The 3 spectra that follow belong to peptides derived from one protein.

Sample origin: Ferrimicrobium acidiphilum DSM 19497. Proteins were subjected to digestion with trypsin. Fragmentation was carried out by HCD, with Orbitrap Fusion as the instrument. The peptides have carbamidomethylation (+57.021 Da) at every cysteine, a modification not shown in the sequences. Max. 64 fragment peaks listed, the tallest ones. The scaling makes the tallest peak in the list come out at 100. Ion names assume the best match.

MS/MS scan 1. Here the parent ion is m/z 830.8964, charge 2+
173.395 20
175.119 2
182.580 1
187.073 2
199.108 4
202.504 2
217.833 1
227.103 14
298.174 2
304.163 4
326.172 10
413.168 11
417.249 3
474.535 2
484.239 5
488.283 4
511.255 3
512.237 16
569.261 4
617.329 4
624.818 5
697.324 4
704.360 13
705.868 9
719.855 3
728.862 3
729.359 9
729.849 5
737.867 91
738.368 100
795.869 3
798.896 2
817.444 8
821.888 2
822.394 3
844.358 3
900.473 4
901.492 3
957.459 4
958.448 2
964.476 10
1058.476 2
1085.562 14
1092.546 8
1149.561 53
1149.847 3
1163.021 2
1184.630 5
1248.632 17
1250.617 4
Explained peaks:
175.119	y1 +R
304.163	y2 +E
417.249	y3 +I
488.283	y4 +A
617.329	y5 +E
704.360	y6 +S
817.444	y7 +I
964.476	y8 +M[Oxidation]
1092.546	y9 +Q
1149.561	y10 +G
1248.632	y11 +V
624.818	y11²⁺
737.867	y13²⁺ +PE
187.073	b2 +AD
413.168	b4 +PE
512.237	b5 +V
569.261	b6 +G
697.324	b7 +Q
844.358	b8 +M[Oxidation]
1085.562	y10-CH4SO
1184.630	y11-CH4SO
705.868	y13-CH4SO²⁺
728.862	y13-H2O²⁺
729.359	y13-NH3²⁺
484.239	a5
798.896	parent-CH4SO²⁺
821.888	parent-H2O²⁺
822.394	parent-NH3²⁺
199.108	int(PE-CO)
227.103	int(PE)
326.172	int(PEV)
511.255	int(PEVGQ)
738.368	y13²⁺+i
Match: ADPEVGQM[Oxidation]ISEAIER (0.99)

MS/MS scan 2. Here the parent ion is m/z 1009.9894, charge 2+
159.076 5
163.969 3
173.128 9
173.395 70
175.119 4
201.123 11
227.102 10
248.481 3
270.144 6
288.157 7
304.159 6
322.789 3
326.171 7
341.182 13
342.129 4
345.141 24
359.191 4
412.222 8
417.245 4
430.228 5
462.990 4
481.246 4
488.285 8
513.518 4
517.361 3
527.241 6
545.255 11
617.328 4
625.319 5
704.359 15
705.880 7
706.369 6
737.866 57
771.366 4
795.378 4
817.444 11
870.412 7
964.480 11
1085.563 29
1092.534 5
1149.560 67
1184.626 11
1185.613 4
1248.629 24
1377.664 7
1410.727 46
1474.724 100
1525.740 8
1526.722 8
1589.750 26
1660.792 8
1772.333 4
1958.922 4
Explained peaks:
175.119	y1 +R
304.159	y2 +E
417.245	y3 +I
488.285	y4 +A
617.328	y5 +E
704.359	y6 +S
817.444	y7 +I
964.480	y8 +M[Oxidation]
1092.534	y9 +Q
1149.560	y10 +G
1248.629	y11 +V
1377.664	y12 +E
1474.724	y13 +P
737.866	y13²⁺
1589.750	y14 +D
795.378	y14²⁺
1660.792	y15 +A
201.123	b2 +SI
288.157	b3 +S
359.191	b4 +A
430.228	b5 +A
545.255	b6 +D
771.366	b8 +PE
870.412	b9 +V
1085.563	y10-CH4SO
1184.626	y11-CH4SO
1410.727	y13-CH4SO
270.144	b3-H2O
341.182	b4-H2O
412.222	b5-H2O
527.241	b6-H2O
173.128	a2
159.076	int(SA)
227.102	int(PE)
326.171	int(PEV)
342.129	int(DPE)
345.141	int(SAAD)
Match: SISAADPEVGQM[Oxidation]ISEAIER (0.99)

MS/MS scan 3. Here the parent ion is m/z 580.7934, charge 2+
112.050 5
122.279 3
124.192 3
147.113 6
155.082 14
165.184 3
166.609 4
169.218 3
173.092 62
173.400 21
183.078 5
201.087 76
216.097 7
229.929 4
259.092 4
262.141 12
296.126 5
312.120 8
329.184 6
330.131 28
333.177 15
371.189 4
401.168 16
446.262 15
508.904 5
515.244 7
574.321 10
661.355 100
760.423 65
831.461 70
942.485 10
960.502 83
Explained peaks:
147.113	y1 +K
262.141	y2 +D
333.177	y3 +A
446.262	y4 +L
574.321	y5 +Q
661.355	y6 +S
760.423	y7 +V
831.461	y8 +A
960.502	y9 +E
201.087	b2 +AQ[Deamidated]
330.131	b3 +E
401.168	b4 +A
942.485	y9-H2O
183.078	b2-H2O
312.120	b3-H2O
173.092	a2
216.097	int(SQ)
259.092	int(Q[Deamidated]E)
329.184	int(SQL)
Match: AQ[Deamidated]EAVSQLADK (0.95)

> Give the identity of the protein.
Chaperonin GroEL (groL2, A0A0D8FWT3).

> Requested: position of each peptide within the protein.
SISAADPEVGQMISEAIER (148-166), ADPEVGQMISEAIER (152-166), AQEAVSQLADK (420-430).

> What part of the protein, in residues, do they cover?
Together they cover 30 out of 541 residues (6%).